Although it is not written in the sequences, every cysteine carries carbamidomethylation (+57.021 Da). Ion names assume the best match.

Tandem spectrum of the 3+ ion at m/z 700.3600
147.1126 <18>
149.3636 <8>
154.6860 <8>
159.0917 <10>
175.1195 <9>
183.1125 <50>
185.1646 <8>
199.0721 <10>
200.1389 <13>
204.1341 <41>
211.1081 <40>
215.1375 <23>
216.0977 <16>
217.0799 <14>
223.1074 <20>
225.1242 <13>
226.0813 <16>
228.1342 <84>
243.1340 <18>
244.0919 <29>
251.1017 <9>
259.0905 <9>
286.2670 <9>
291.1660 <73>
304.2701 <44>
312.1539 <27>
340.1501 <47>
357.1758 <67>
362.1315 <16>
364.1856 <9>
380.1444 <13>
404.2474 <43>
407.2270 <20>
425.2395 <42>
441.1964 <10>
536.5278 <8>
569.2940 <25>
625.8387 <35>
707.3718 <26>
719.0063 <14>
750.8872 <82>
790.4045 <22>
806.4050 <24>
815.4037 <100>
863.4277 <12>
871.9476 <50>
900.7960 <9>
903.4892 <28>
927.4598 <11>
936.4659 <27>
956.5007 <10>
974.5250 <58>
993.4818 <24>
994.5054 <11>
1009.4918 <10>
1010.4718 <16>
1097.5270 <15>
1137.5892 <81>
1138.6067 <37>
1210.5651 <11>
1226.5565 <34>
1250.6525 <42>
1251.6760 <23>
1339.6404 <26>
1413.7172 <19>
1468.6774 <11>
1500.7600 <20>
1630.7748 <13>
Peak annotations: 815.4037 [y14++], 228.1342 [b2], 750.8872 [y13++], 1137.5892 [y10], 291.1660 [y3], 357.1758 [b3], 974.5250 [y9], 871.9476 [y15++], 340.1501 [b3-NH3], 404.2474 [y4], 1250.6525 [y11], 204.1341 [y2], 211.1081 [b2-NH3], 625.8387 [y11++], 244.0919 [int NE], 903.4892 [y8], 936.4659 [y16++], 707.3718 [y12++], 569.2940 [y10++], 806.4050 [y14-H2O++], 993.4818 [y17++], 215.1375 [int EL-CO], 790.4045 [y7], 1500.7600 [y13], 223.1074 [int SY-CO], 1413.7172 [y12], 147.1126 [y1], 243.1340 [int EL], 362.1315 [int ESY-H2O], 216.0977 [int NE-CO], 226.0813 [int NE-H2O], 217.0799 [int ES], 380.1444 [int ESY], 225.1242 [int EL-H2O], 200.1389 [a2], 863.4277 [y15-NH3++], 927.4598 [y16-H2O++], 956.5007 [y9-H2O], 199.0721 [int ES-H2O], 364.1856 [int SYL], 251.1017 [int SY]
Hits:
1. LNELESYLYALRDDISGK, probability 99%
PTMs: none | Molecular formula: C93H147N23O32 | Monoisotopic mass: 2098.0582 Da | Mass error: -0.0 ppm | Intensity explained: 73% | Bonds covered: 15 of 17 | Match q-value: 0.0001 | Source protein: DnaK family protein (TGGT1_219310, S7V1R0) | Precursor neutral mass: 2098.058 Da | Order taken from the database: R12-D14

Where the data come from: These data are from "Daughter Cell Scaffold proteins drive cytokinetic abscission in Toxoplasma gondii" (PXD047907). This one is from Toxoplasma gondii GT1. The sample: material: tachyzoites. Cleavage enzyme: trypsin. MS instrument: Q Exactive.